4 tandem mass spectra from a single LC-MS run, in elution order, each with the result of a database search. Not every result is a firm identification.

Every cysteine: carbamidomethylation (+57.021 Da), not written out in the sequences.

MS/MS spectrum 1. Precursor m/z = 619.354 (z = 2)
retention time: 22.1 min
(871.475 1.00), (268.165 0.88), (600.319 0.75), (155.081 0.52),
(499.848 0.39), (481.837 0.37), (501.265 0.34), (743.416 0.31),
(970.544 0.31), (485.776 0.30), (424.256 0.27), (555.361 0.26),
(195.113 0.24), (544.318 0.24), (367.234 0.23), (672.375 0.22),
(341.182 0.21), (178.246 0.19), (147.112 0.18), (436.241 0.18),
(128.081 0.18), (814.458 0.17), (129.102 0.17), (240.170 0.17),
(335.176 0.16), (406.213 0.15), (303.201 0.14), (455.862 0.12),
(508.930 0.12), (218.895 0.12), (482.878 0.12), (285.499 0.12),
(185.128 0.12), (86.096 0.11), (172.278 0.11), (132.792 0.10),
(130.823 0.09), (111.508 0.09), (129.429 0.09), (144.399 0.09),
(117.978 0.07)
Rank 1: (+26.02)-AGIVGAAQGSKPR (prob. 80%)
Precursor neutral mass: 1236.693 Da
Fragment annotation:
(871.475 1.00) [y(9)], (268.165 0.88) [b(3)], (600.319 0.75) [unassigned], (155.081 0.52) [b(2)],
(499.848 0.39) [unassigned], (481.837 0.37) [unassigned], (501.265 0.34) [unassigned], (743.416 0.31) [y(7)],
(970.544 0.31) [y(10)], (485.776 0.30) [y(10)^2], (424.256 0.27) [b(5)], (555.361 0.26) [unassigned],
(195.113 0.24) [unassigned], (544.318 0.24) [y(5)], (367.234 0.23) [b(4)], (672.375 0.22) [y(6)],
(341.182 0.21) [unassigned], (178.246 0.19) [unassigned], (147.112 0.18) [unassigned], (436.241 0.18) [y(9)^2],
(128.081 0.18) [unassigned], (814.458 0.17) [y(8)], (129.102 0.17) [unassigned], (240.170 0.17) [a(3)],
(335.176 0.16) [unassigned], (406.213 0.15) [unassigned], (303.201 0.14) [unassigned], (455.862 0.12) [unassigned],
(508.930 0.12) [unassigned], (218.895 0.12) [unassigned], (482.878 0.12) [unassigned], (285.499 0.12) [unassigned],
(185.128 0.12) [unassigned], (86.096 0.11) [immonium L/I], (172.278 0.11) [unassigned], (132.792 0.10) [unassigned],
(130.823 0.09) [unassigned], (111.508 0.09) [unassigned], (129.429 0.09) [unassigned], (144.399 0.09) [unassigned],
(117.978 0.07) [unassigned]

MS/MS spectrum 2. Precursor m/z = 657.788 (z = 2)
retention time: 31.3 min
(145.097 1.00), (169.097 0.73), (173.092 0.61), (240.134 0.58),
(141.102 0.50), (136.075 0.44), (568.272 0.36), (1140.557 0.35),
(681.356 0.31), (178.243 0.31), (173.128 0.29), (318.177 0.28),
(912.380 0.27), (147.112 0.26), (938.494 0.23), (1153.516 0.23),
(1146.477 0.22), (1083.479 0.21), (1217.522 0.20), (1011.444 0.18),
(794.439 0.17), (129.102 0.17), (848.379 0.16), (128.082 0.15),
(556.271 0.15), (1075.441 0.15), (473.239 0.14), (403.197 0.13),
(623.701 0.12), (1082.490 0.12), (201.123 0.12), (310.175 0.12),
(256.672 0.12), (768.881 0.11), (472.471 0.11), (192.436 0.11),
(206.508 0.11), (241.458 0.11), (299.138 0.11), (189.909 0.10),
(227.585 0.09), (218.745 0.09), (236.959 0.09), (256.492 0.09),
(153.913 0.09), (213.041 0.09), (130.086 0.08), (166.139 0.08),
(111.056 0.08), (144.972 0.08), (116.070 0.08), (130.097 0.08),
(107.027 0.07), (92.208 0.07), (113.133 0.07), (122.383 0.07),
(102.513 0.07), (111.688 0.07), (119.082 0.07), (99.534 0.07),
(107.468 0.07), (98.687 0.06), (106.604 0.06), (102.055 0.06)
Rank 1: PAAYYEM(+15.99)YYK (prob. 99%)
Monoisotopic mass: 1313.5638 Da
Precursor neutral mass: 1313.561 Da
Residues whose order the peaks leave open: Y5-M7
Fragment annotation:
(145.097 1.00) [unassigned], (169.097 0.73) [b(2)], (173.092 0.61) [unassigned], (240.134 0.58) [b(3)],
(141.102 0.50) [a(2)], (136.075 0.44) [immonium Y], (568.272 0.36) [unassigned], (1140.557 0.35) [unassigned],
(681.356 0.31) [unassigned], (178.243 0.31) [unassigned], (173.128 0.29) [unassigned], (318.177 0.28) [unassigned],
(912.380 0.27) [y(6)], (147.112 0.26) [y(1)], (938.494 0.23) [unassigned], (1153.516 0.23) [y(9)-CH4SO],
(1146.477 0.22) [y(8)], (1083.479 0.21) [unassigned], (1217.522 0.20) [y(9)], (1011.444 0.18) [y(7)-CH4SO],
(794.439 0.17) [unassigned], (129.102 0.17) [y(1)-H2O], (848.379 0.16) [y(6)-CH4SO], (128.082 0.15) [unassigned],
(556.271 0.15) [unassigned], (1075.441 0.15) [y(7)], (473.239 0.14) [y(3)], (403.197 0.13) [b(4)],
(623.701 0.12) [unassigned], (1082.490 0.12) [unassigned], (201.123 0.12) [unassigned], (310.175 0.12) [y(2)],
(256.672 0.12) [unassigned], (768.881 0.11) [unassigned], (472.471 0.11) [unassigned], (192.436 0.11) [unassigned],
(206.508 0.11) [unassigned], (241.458 0.11) [unassigned], (299.138 0.11) [unassigned], (189.909 0.10) [unassigned],
(227.585 0.09) [unassigned], (218.745 0.09) [unassigned], (236.959 0.09) [unassigned], (256.492 0.09) [unassigned],
(153.913 0.09) [unassigned], (213.041 0.09) [unassigned], (130.086 0.08) [y(1)-NH3], (166.139 0.08) [unassigned],
(111.056 0.08) [unassigned], (144.972 0.08) [unassigned], (116.070 0.08) [unassigned], (130.097 0.08) [unassigned],
(107.027 0.07) [unassigned], (92.208 0.07) [unassigned], (113.133 0.07) [unassigned], (122.383 0.07) [unassigned],
(102.513 0.07) [unassigned], (111.688 0.07) [unassigned], (119.082 0.07) [unassigned], (99.534 0.07) [unassigned],
(107.468 0.07) [unassigned], (98.687 0.06) [unassigned], (106.604 0.06) [unassigned], (102.055 0.06) [immonium E]

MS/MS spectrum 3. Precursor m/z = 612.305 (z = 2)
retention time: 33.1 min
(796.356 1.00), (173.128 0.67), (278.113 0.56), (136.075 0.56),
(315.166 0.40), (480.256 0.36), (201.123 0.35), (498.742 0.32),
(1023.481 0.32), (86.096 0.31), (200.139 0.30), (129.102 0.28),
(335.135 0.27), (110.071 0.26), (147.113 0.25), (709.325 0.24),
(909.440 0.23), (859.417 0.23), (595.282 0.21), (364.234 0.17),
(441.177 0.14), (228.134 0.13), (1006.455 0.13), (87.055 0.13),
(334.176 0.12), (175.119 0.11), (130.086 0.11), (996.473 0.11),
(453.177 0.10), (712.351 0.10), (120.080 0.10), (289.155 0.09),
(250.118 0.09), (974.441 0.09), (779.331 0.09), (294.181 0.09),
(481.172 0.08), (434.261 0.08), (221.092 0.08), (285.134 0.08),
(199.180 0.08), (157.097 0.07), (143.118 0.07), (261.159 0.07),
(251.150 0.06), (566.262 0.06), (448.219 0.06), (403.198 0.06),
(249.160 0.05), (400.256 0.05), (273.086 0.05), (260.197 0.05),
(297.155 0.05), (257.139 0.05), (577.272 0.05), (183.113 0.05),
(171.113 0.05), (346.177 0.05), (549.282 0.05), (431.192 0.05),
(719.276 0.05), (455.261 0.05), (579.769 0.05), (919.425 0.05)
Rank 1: SLNISNN(+0.98)GFTR (prob. 99%)
Monoisotopic mass: 1222.5942 Da
Precursor neutral mass: 1222.595 Da
Residues whose order the peaks leave open: S1-L2, G8-T10
Fragment annotation:
(796.356 1.00) [y(7)], (173.128 0.67) [a(2)], (278.113 0.56) [unassigned], (136.075 0.56) [unassigned],
(315.166 0.40) [b(3)], (480.256 0.36) [y(4)], (201.123 0.35) [b(2)], (498.742 0.32) [unassigned],
(1023.481 0.32) [y(9)], (86.096 0.31) [immonium L/I], (200.139 0.30) [int. LN-CO], (129.102 0.28) [unassigned],
(335.135 0.27) [unassigned], (110.071 0.26) [unassigned], (147.113 0.25) [unassigned], (709.325 0.24) [y(6)],
(909.440 0.23) [y(8)], (859.417 0.23) [unassigned], (595.282 0.21) [y(5)], (364.234 0.17) [unassigned],
(441.177 0.14) [unassigned], (228.134 0.13) [int. LN], (1006.455 0.13) [y(9)-NH3], (87.055 0.13) [immonium N],
(334.176 0.12) [unassigned], (175.119 0.11) [y(1)], (130.086 0.11) [unassigned], (996.473 0.11) [unassigned],
(453.177 0.10) [unassigned], (712.351 0.10) [unassigned], (120.080 0.10) [immonium F], (289.155 0.09) [unassigned],
(250.118 0.09) [unassigned], (974.441 0.09) [unassigned], (779.331 0.09) [y(7)-NH3], (294.181 0.09) [unassigned],
(481.172 0.08) [unassigned], (434.261 0.08) [unassigned], (221.092 0.08) [unassigned], (285.134 0.08) [unassigned],
(199.180 0.08) [unassigned], (157.097 0.07) [unassigned], (143.118 0.07) [unassigned], (261.159 0.07) [unassigned],
(251.150 0.06) [unassigned], (566.262 0.06) [unassigned], (448.219 0.06) [unassigned], (403.198 0.06) [unassigned],
(249.160 0.05) [unassigned], (400.256 0.05) [unassigned], (273.086 0.05) [unassigned], (260.197 0.05) [unassigned],
(297.155 0.05) [b(3)-H2O], (257.139 0.05) [unassigned], (577.272 0.05) [y(5)-H2O], (183.113 0.05) [b(2)-H2O],
(171.113 0.05) [unassigned], (346.177 0.05) [unassigned], (549.282 0.05) [unassigned], (431.192 0.05) [unassigned],
(719.276 0.05) [unassigned], (455.261 0.05) [unassigned], (579.769 0.05) [unassigned], (919.425 0.05) [unassigned]

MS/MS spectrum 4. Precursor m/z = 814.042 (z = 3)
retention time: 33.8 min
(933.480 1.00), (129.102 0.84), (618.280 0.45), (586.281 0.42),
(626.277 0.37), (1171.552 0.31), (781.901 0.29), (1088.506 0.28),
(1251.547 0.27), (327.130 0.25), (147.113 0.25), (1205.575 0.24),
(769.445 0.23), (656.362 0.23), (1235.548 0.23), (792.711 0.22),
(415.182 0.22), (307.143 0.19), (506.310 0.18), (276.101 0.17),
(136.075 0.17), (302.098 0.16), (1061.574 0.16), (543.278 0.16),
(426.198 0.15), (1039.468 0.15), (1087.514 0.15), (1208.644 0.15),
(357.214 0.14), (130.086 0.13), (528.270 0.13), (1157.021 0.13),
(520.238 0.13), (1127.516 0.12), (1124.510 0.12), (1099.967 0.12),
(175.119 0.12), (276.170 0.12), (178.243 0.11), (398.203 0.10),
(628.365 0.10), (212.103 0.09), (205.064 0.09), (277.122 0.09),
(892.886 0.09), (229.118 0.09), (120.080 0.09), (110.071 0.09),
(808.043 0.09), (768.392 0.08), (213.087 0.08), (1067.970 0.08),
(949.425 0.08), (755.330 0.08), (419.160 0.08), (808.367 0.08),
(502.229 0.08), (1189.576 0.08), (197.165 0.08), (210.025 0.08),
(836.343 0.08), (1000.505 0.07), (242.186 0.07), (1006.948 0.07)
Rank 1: KLDADILM(+15.99)ASDPDADRVGM(+31.99)ACK (prob. 35%)
Precursor neutral mass: 2439.104 Da
Fragment annotation:
(933.480 1.00) [unassigned], (129.102 0.84) [y(1)-H2O], (618.280 0.45) [unassigned], (586.281 0.42) [unassigned],
(626.277 0.37) [y(11)^2], (1171.552 0.31) [unassigned], (781.901 0.29) [unassigned], (1088.506 0.28) [unassigned],
(1251.547 0.27) [y(11)], (327.130 0.25) [unassigned], (147.113 0.25) [y(1)], (1205.575 0.24) [unassigned],
(769.445 0.23) [b(7)], (656.362 0.23) [b(6)], (1235.548 0.23) [unassigned], (792.711 0.22) [precursor-CH4SO^3],
(415.182 0.22) [int. LDAD], (307.143 0.19) [y(2)], (506.310 0.18) [unassigned], (276.101 0.17) [unassigned],
(136.075 0.17) [unassigned], (302.098 0.16) [int. DAD], (1061.574 0.16) [unassigned], (543.278 0.16) [b(5)],
(426.198 0.15) [unassigned], (1039.468 0.15) [y(9)], (1087.514 0.15) [unassigned], (1208.644 0.15) [unassigned],
(357.214 0.14) [b(3)], (130.086 0.13) [y(1)-NH3], (528.270 0.13) [unassigned], (1157.021 0.13) [unassigned],
(520.238 0.13) [y(9)^2], (1127.516 0.12) [unassigned], (1124.510 0.12) [unassigned], (1099.967 0.12) [y(20)^2],
(175.119 0.12) [unassigned], (276.170 0.12) [unassigned], (178.243 0.11) [unassigned], (398.203 0.10) [unassigned],
(628.365 0.10) [a(6)], (212.103 0.09) [unassigned], (205.064 0.09) [unassigned], (277.122 0.09) [unassigned],
(892.886 0.09) [y(16)^2], (229.118 0.09) [unassigned], (120.080 0.09) [unassigned], (110.071 0.09) [unassigned],
(808.043 0.09) [precursor-H2O^3], (768.392 0.08) [unassigned], (213.087 0.08) [unassigned], (1067.970 0.08) [y(20)-CH4SO^2],
(949.425 0.08) [y(17)^2], (755.330 0.08) [unassigned], (419.160 0.08) [unassigned], (808.367 0.08) [precursor-NH3^3],
(502.229 0.08) [unassigned], (1189.576 0.08) [b(11)], (197.165 0.08) [unassigned], (210.025 0.08) [unassigned],
(836.343 0.08) [y(15)^2], (1000.505 0.07) [unassigned], (242.186 0.07) [b(2)], (1006.948 0.07) [y(18)^2]

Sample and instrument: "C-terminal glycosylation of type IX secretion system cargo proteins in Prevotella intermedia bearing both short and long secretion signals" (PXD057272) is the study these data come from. The sample material stems from Prevotella intermedia ATCC 25611 = DSM 20706. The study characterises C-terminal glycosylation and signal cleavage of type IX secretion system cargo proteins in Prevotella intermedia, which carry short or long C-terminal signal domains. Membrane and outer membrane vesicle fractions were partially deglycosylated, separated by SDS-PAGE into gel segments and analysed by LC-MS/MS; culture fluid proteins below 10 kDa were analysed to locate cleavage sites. Sample conditions: strain: ATCC 25611; medium: brain-heart infusion and tryptic soy broth with hemin, vitamin K and cysteine; time: 24 h growth. The proteins underwent trypsin digestion. Instrument of acquisition: Orbitrap Fusion Lumos.